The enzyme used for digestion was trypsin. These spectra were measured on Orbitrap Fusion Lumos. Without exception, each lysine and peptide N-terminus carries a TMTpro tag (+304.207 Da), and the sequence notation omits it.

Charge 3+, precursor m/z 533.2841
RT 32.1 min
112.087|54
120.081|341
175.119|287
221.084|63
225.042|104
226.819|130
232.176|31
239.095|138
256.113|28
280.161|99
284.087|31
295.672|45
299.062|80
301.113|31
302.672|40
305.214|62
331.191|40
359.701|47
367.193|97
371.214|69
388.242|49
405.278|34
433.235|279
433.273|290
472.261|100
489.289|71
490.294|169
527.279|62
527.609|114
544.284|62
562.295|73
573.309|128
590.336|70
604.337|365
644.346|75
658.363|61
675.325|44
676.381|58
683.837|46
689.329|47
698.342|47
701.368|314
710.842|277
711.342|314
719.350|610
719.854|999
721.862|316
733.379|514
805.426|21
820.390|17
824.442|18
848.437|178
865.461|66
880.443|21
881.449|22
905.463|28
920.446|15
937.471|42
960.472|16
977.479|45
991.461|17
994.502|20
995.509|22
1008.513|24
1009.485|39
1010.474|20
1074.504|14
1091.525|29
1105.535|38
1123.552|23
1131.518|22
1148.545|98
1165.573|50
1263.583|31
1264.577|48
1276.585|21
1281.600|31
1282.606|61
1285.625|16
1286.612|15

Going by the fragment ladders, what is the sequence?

For precursor m/z 533.2841 and charge 3+: neutral mass 1596.830 Da.

Series: y; read from: C-terminus; start: water plus a proton (19.018):
y1 175.119: +156.101 = R
y3 388.242: +213.123 = a gap consistent with G + R, or N + V
y4 489.289: +101.047 = T
y5 590.336: +101.047 = T
y 865.461: +275.125 = a gap consistent with F + Q
y 994.502: +129.041 = E
y 1165.573: +171.071 = a gap consistent with G + N
Gap from the last y ion to MH+: 432.26 = Q with the terminal +304.21

b ladder as read from the N-terminus, with a proton (1.007) as the base:
b1 433.273: +432.266 = Q with the terminal +304.21
b2 490.294: +57.021 = G
b3 604.337: +114.043 = N
b4 733.379: +129.042 = E
b5 880.443: +147.064 = F
b6 937.471: +57.028 = G
b7 1008.513: +71.042 = A

These singly charged ions give only part of the sequence: QGNEFGATT[213.123]R.

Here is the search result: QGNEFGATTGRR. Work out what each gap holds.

213.123 Da is GR, whose residues add up to 213.123.
Whole peptide: calculated 1596.829 Da, measured 1596.830.

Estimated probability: 99%
Labelled peaks: 112.087 is imm. R-17, 120.081 is imm. F, 175.119 is y1, 295.672 is y5^2, 301.113 is GNE internal, 305.214 is whole tag, 331.191 is y6^2, 359.701 is y7^2, 371.214 is y3-17, 388.242 is y3, 405.278 is a1, 433.235 is y8^2, 433.273 is b1, 472.261 is y4-17, 489.289 is y4, 490.294 is b2, 527.279 is parent-18^3, 527.609 is parent-17^3, 573.309 is y5-17, 590.336 is y5, 604.337 is b3, 644.346 is y6-17, 701.368 is y7-17, 733.379 is b4, 848.437 is y8-17, 865.461 is y8, 880.443 is b5, 881.449 is b5 M+1, 920.446 is b6-17, 937.471 is b6, 977.479 is y9-17, 994.502 is y9, 995.509 is y9 M+1, 1008.513 is b7, 1148.545 is y11-17, 1165.573 is y11